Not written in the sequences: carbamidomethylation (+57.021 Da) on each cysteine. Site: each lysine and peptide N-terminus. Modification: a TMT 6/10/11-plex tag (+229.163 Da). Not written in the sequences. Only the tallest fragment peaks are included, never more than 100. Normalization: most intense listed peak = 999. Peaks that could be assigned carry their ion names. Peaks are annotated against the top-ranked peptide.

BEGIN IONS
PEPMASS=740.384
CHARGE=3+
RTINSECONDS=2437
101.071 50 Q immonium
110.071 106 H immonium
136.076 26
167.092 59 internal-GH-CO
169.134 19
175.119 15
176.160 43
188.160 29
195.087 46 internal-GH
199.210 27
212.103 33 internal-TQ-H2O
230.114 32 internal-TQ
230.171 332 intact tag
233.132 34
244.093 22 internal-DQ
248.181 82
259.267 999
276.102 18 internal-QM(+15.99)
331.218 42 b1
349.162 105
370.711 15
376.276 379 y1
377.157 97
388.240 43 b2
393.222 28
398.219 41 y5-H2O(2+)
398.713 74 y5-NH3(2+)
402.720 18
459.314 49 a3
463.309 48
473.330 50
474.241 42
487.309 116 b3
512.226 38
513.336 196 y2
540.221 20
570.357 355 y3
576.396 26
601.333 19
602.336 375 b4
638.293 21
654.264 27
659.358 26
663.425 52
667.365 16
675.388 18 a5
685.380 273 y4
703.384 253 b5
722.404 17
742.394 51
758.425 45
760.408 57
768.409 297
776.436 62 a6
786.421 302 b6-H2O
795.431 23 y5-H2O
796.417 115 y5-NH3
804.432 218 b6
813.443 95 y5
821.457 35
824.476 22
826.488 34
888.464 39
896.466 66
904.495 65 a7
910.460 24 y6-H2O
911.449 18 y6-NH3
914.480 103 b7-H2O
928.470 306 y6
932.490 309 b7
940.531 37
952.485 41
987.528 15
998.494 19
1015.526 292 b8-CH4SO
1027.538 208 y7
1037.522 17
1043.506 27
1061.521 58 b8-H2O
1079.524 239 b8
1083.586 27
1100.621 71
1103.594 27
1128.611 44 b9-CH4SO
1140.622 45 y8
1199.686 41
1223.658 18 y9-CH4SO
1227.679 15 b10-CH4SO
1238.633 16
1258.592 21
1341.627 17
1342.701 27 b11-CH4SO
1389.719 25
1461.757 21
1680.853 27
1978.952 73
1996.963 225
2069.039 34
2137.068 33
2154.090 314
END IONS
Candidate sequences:
1. TGVDTTQM(+15.99)IVDQDGHK (99%)
Matched intensity: 60%; Species: Bacillus subtilis; Measured neutral mass: 2218.130 Da

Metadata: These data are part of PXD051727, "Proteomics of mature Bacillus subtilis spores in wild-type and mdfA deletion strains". The sample originates from Bacillus subtilis PY79. The sample: strain: PY79; material: mature spores; extract: high pH reversed-phase peptide fraction; fraction: 2. Proteolytic enzyme: trypsin. Analysis was carried out on Orbitrap Fusion.